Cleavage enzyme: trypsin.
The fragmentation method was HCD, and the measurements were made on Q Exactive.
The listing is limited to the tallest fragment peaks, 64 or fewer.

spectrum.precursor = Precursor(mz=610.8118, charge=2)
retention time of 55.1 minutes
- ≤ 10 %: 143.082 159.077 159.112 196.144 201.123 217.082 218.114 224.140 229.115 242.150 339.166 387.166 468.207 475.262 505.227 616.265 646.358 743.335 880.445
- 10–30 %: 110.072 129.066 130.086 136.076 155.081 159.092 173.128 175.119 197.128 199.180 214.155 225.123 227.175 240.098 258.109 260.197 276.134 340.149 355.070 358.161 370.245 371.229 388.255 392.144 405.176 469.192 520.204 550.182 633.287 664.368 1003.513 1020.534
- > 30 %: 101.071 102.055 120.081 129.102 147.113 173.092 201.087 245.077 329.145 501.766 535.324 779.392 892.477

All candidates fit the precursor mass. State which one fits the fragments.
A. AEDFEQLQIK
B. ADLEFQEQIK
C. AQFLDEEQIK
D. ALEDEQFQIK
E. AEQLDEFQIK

Answer: E (AEQLDEFQIK). The matched b and y ions number 5 for A, 3 for B, 3 for C, 4 for D and 10 for E.

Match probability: 0.99
Fragment assignments:
* 173.092 = a2
* 101.071 = imm. Q
* 201.087 = b2
* 779.392 = y6
* 147.113 = y1
* 892.477 = y7
* 329.145 = b3
* 120.081 = imm. F
* 102.055 = imm. E
* 535.324 = y4
* 245.077 = internal-DE
* 501.766 = y8-H2O^2
* 129.102 = y1-H2O
* 664.368 = y5
* 260.197 = y2
* 276.134 = internal-FQ
* 130.086 = y1-NH3
* 1003.513 = y8-NH3
* 214.155 = internal-QL-CO
* 240.098 = internal-EQ-H2O
* 520.204 = internal-DEFQ
* 371.229 = y3-NH3
* 388.255 = y3
* 1020.534 = y8
* 392.144 = internal-DEF
* 370.245 = y3-H2O
* 258.109 = internal-EQ
* 405.176 = internal-EFQ
* 340.149 = internal-LDE-H2O
* 358.161 = internal-LDE
* 242.150 = internal-QL
* 387.166 = internal-EFQ-H2O
* 217.082 = internal-DE-CO
* 646.358 = y5-H2O
* 505.227 = internal-LDEF